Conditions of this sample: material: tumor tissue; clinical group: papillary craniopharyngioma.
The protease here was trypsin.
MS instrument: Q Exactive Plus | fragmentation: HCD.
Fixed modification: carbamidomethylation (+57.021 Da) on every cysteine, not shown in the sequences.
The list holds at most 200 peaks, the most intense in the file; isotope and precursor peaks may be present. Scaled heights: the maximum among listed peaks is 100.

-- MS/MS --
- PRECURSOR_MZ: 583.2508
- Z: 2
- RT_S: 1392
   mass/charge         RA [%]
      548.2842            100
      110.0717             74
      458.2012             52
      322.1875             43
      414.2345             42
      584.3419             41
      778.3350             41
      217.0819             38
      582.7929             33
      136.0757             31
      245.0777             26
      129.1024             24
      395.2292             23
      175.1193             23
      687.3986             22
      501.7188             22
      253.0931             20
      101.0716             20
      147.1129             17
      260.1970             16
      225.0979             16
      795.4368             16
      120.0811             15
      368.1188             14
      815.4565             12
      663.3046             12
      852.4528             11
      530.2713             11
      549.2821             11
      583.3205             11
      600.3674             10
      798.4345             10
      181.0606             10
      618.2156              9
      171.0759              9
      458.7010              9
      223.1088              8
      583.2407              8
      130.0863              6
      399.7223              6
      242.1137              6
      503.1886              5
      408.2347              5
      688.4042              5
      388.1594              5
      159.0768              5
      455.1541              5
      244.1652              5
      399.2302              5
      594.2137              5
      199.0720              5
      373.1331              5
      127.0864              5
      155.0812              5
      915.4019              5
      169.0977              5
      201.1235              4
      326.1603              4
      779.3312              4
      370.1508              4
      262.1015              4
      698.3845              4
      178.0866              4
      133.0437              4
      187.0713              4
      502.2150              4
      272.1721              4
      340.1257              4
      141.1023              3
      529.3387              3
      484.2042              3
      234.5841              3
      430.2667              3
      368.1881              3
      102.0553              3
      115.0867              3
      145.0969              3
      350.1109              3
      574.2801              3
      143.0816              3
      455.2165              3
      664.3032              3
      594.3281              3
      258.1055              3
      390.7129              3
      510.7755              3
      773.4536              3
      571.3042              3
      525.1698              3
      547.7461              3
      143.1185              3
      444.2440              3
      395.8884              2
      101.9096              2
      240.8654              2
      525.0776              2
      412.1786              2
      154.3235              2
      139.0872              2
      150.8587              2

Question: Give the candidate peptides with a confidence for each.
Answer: YSHDDPEFR
Reliability: 99%

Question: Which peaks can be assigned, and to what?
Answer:
mz,ion
548.2842,y4
110.0717,imm(H)
458.2012,y7^2
322.1875,y2
778.3350,y6
136.0757,imm(Y)
175.1193,y1
501.7188,y8^2
253.0931,int(HD)
225.0979,int(SH)
120.0811,imm(F)
368.1188,int(HDD)
663.3046,y5
530.2713,y4-H2O
618.2156,b5
458.7010,y7^2 iso1
223.1088,a2
503.1886,b4
388.1594,b3
455.1541,int(SHDD)
915.4019,y7
779.3312,y6 iso1
370.1508,b3-H2O
340.1257,int(SHD)
102.0553,imm(E)
664.3032,y5 iso1

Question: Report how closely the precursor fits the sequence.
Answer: Expected m/z 583.2491; deviation +3.0 ppm.

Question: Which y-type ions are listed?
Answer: y1, y2, y4, y5, y6, y7 and y8.

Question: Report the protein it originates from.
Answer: Cytochrome P450 1B1 (CYP1B1, Q16678), residues 214 to 222.

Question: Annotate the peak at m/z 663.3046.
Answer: The annotation at m/z 663.3046 is y5, which stands for the last 5 residues (DPEFR), charge 1+.